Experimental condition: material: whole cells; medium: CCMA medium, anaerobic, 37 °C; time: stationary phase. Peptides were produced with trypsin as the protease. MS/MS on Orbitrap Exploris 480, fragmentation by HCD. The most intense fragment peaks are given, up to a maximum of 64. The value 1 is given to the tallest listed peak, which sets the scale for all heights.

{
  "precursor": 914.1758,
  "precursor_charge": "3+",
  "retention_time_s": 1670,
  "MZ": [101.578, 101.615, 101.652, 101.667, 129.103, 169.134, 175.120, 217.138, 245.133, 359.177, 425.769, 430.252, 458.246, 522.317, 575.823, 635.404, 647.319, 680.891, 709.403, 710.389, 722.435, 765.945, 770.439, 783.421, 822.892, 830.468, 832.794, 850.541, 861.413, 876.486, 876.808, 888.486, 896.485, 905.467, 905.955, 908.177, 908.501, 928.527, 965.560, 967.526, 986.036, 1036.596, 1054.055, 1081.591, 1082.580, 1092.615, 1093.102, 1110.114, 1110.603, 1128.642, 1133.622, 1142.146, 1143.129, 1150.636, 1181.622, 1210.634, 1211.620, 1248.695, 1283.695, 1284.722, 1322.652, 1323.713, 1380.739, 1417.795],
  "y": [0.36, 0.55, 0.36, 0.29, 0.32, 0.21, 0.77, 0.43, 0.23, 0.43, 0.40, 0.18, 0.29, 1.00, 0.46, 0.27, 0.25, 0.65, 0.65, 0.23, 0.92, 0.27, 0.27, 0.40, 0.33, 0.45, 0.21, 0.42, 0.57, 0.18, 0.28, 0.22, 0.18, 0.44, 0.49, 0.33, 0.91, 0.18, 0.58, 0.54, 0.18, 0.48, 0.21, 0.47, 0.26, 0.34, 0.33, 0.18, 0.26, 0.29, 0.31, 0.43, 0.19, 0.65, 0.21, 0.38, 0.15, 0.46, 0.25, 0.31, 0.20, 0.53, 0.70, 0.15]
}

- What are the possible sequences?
  IMNVVGRPVDELGPINADKSLPIHR [99%]

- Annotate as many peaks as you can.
  m/z 175.120: y1
m/z 522.317: y4
m/z 635.404: y5
m/z 722.435: y6
m/z 425.769: y7²⁺
m/z 965.560: y8
m/z 1036.596: y9
m/z 1150.636: y10
m/z 575.823: y10²⁺
m/z 680.891: y12²⁺
m/z 1417.795: y13
m/z 709.403: y13²⁺
m/z 765.945: y14²⁺
m/z 830.468: y15²⁺
m/z 986.036: y18²⁺
m/z 1142.146: y21²⁺
m/z 1248.695: y23²⁺
m/z 832.794: y23³⁺
m/z 245.133: b2
m/z 359.177: b3
m/z 458.246: b4
m/z 770.439: b7
m/z 1081.591: b10
m/z 1210.634: b11
m/z 1323.713: b12
m/z 1380.739: b13
m/z 888.486: b17²⁺
m/z 1283.695: b24²⁺
m/z 1133.622: y10-NH3
m/z 217.138: a2
m/z 430.252: a4
m/z 908.177: precursor-H2O³⁺
m/z 908.501: precursor-NH3³⁺